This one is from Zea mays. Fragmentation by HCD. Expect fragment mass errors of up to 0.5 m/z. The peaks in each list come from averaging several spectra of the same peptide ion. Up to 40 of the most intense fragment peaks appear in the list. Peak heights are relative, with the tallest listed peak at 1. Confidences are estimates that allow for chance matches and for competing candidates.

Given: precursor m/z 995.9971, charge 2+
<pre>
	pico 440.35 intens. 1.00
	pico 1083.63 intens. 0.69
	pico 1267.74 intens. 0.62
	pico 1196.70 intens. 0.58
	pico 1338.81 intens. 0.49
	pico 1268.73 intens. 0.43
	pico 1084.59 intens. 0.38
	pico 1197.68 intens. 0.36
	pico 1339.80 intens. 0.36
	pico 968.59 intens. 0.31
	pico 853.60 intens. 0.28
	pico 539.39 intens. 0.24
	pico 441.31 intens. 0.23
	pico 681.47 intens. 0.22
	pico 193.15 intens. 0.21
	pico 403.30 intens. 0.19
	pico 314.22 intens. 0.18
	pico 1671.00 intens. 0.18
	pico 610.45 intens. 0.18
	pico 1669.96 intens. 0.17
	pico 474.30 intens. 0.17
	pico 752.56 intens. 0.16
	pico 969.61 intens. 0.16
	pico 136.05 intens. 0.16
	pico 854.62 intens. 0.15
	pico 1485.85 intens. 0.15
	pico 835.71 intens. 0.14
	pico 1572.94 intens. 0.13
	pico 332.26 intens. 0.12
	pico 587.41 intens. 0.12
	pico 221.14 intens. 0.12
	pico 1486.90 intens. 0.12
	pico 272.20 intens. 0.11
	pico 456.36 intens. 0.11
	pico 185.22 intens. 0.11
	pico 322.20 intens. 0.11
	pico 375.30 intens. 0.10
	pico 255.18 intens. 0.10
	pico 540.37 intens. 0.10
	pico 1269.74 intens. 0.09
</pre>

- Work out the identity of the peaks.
  272.20 → y2
440.35 → y4
539.39 → y5
610.45 → y6
681.47 → y7
752.56 → y8
853.60 → y9
968.59 → y10
1083.63 → y11
1196.70 → y12
1267.74 → y13
1338.81 → y14
1485.85 → y15
1572.94 → y16
1669.96 → y17
835.71 → y17++
221.14 → b2
322.20 → b3
255.18 → y2-NH3
193.15 → a2
136.05 → immonium Y
441.31 → y4 M+1
540.37 → y5 M+1
854.62 → y9 M+1
969.61 → y10 M+1
1084.59 → y11 M+1
1197.68 → y12 M+1
1268.73 → y13 M+1
1339.80 → y14 M+1
1486.90 → y15 M+1
1671.00 → y17 M+1

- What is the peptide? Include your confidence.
  - GYTPSFAALDDTAAAVPAPR, probability 0.99

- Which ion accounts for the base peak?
  mz=440.35; ion=y4; description=the last 4 residues (PAPR), charge 1+

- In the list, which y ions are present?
  y2, y4, y5, y6, y7, y8, y9, y10, y11, y12, y13, y14, y15, y16 and y17.

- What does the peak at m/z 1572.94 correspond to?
  m/z 1572.94 is due to y16, that is, the last 16 residues (SFAALDDTAAAVPAPR), charge 1+.